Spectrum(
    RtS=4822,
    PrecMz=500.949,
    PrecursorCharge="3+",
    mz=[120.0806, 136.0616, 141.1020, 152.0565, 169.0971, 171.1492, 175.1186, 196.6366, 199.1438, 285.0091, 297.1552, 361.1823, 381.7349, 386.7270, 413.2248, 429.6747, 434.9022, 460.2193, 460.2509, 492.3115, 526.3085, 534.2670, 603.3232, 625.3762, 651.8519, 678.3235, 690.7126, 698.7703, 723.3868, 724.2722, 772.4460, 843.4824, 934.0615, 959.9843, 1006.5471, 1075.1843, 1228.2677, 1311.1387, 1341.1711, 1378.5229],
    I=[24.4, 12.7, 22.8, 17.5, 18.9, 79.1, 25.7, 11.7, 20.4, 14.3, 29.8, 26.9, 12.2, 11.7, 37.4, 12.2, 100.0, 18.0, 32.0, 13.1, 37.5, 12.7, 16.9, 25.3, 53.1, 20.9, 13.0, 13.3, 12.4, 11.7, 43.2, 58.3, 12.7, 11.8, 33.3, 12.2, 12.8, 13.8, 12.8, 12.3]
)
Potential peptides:
- VVPAQYAFVIHTR	0.99
Modified residues: none
Elemental formula: C71H109N19O17
Calculated mass: 1499.8249 Da
Bond coverage: 9 of 12
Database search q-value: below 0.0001
Neutral mass: 1499.825 Da
Order not shown by the fragments: A4-Q5, H11-T12
Peak identities: imm. F 120.0806; internal-PA-CO 141.1020; internal-PA 169.0971; a2+ 171.1492; y1+ 175.1186; b2+ 199.1438; internal-PAQ 297.1552; y6++ 386.7270; y3+ 413.2248; y11+++ 434.9022; internal-PAQY 460.2193; y4+ 526.3085; y10++ 603.3232; y5+ 625.3762; y11++ 651.8519; internal-PAQYAF 678.3235; y6+ 772.4460; y7+ 843.4824; y8+ 1006.5471

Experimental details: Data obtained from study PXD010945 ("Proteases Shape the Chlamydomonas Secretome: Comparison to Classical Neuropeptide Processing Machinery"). Material from Chlamydomonas reinhardtii was analysed. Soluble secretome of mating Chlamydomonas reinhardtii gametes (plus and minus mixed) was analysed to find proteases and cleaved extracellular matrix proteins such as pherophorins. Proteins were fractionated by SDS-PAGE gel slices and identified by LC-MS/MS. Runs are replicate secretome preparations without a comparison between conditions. The sample: material: soluble secretome of mating gametes; extract: SDS-PAGE gel slice, tryptic digest. Enzyme used for proteolysis: trypsin. Spectrometer: Orbitrap Fusion.